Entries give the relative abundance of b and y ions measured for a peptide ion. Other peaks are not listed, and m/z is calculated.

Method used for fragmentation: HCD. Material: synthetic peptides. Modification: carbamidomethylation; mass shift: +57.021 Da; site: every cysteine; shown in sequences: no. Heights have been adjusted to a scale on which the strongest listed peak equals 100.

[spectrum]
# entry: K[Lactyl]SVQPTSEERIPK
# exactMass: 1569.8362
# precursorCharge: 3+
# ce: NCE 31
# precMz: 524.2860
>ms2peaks
	147.113 ... 93 y1
	244.166 ... 100 y2
	258.145 ... 11 b4^2
	288.155 ... 44 b2
	321.700 ... 15 y5^2
	357.195 ... 13 b6^2
	357.250 ... 2 y3
	386.222 ... 8 y6^2
	387.224 ... 63 b3
	429.738 ... 14 y7^2
	513.351 ... 10 y4
	515.282 ... 54 b4
	528.788 ... 80 y9^2
	607.804 ... 20 b10^2
	642.351 ... 51 y11^2
	642.393 ... 13 y5
	664.346 ... 5 b11^2
	685.867 ... 41 y12^2
	771.436 ... 7 y6
	858.468 ... 71 y7
	959.516 ... 27 y8
	1056.568 ... 51 y9

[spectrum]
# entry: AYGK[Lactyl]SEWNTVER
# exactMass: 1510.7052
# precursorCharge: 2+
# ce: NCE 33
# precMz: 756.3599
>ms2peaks
	175.119 ... 15 y1
	235.108 ... 15 b2
	292.129 ... 4 b3
	304.162 ... 9 y2
	403.230 ... 7 y3
	492.245 ... 3 b4
	504.278 ... 9 y4
	579.277 ... 1 b5
	610.799 ... 1 y9^2
	618.321 ... 17 y5
	708.320 ... 1 b6
	720.841 ... 1 y11^2
	804.400 ... 36 y6
	933.442 ... 26 y7
	1020.474 ... 100 y8
	1220.591 ... 8 y9
	1277.612 ... 45 y10
	1440.675 ... 1 y11

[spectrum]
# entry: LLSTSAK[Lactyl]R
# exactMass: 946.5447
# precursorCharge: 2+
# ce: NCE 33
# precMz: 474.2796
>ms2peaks
	175.119 ... 8 y1
	227.175 ... 15 b2
	267.156 ... 1 y4^2
	314.207 ... 2 b3
	317.680 ... 1 y5^2
	375.235 ... 2 y2
	446.272 ... 4 y3
	533.304 ... 15 y4
	634.352 ... 15 y5
	721.384 ... 100 y6
	834.468 ... 12 y7